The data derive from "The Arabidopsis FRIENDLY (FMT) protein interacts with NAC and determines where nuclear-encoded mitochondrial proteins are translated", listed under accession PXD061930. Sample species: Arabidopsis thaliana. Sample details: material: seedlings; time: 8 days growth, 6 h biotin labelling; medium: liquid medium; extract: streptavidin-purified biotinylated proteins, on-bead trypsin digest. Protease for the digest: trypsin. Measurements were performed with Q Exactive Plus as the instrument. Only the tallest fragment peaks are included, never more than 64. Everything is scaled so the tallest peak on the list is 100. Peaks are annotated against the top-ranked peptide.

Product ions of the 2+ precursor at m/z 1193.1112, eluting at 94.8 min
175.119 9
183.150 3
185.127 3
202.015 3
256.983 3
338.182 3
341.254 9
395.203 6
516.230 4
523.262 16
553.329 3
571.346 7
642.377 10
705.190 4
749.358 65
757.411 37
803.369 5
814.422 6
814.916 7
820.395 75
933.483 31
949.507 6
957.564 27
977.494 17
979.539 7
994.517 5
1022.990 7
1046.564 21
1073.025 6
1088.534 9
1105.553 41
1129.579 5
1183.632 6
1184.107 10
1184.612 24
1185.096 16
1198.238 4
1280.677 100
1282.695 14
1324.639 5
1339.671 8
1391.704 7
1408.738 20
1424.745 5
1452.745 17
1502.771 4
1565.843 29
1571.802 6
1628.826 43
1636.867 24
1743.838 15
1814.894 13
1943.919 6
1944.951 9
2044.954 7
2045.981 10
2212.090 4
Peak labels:
175.12	y1
185.13	int(IA)
338.18	y2
341.25	b3
395.20	y3
523.26	y4
553.33	b5-H2O
571.35	b5
642.38	b6
749.36	y6
757.41	b7
803.37	y7-NH3
814.42	b8
814.92	y14++
820.40	y7
933.48	y8
977.49	b9
1022.99	y18++
1046.56	y9
1088.53	b10-NH3
1105.55	b10
1183.63	y10
1184.11	parent-H2O++
1184.61	parent-NH3++
1280.68	y11
1339.67	b12
1391.70	y12-NH3
1408.74	y12
1424.75	a13
1452.75	b13
1565.84	b14
1571.80	y13
1628.83	y14
1636.87	b15
1743.84	y15
1814.89	y16
1943.92	y17
2044.95	y18
Candidate: KLVTEADGYQPHLIAPEQGYR, 0.99
Elemental formula: C107H165N29O33 | Precursor mass error: -1.9 ppm | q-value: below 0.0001 | Neutral mass: 2384.208 Da | Order not fixed by the main ion series: K1-V3, P16-E17